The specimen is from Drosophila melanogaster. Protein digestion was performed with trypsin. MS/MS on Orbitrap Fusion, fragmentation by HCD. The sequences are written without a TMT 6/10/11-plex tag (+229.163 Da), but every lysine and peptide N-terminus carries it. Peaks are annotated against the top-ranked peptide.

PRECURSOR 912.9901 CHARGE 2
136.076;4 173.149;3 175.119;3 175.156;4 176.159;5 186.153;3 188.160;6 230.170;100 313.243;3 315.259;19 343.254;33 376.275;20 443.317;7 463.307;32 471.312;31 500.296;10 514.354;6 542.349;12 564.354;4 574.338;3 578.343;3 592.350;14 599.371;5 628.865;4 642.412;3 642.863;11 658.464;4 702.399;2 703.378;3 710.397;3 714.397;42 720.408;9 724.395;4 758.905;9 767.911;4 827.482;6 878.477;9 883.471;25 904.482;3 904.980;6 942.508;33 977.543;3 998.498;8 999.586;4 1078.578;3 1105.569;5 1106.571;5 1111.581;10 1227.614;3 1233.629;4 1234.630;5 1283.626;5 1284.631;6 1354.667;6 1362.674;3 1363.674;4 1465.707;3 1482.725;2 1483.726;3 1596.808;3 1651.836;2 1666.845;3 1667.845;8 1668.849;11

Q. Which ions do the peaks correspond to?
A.
y1 +K 376.275
y2 +S 463.307
y3 +E 592.350
y4 +Q 720.408
y5 +Y 883.471
y6 +D 998.498
y7 +I 1111.581
y9 +GD 1283.626
y10 +A 1354.667
y11 +Q 1482.725
b1 +L 343.254
b2 +Q 471.312
b3 +A 542.349
b4 +G 599.371
b5 +D 714.397
b6 +I 827.482
b7 +D 942.508
b8 +Y 1105.569
b9 +Q 1233.629
b10 +E 1362.674
y3-H2O 574.338
y4-H2O 702.399
y4-NH3 703.378
y11-NH3 1465.707
a1 315.259
a2 443.317
a3 514.354
parent-NH3^2 904.482
immonium Y 136.076
cleaved tag 230.170
parent-NH3^2+i 904.980
b8+i 1106.571
b9+i 1234.630
y9+i 1284.631
b10+i 1363.674
y11+i 1483.726

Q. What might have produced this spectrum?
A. LQAGDIDYQESK (prob. 0.99)
Looks chimeric with: AKPEDVGEYSVQVGEQTSK, charge 3, m/z 913.50; its peaks: y3 564.354, b2 658.464, y6 878.477, y7 977.543, b5 999.586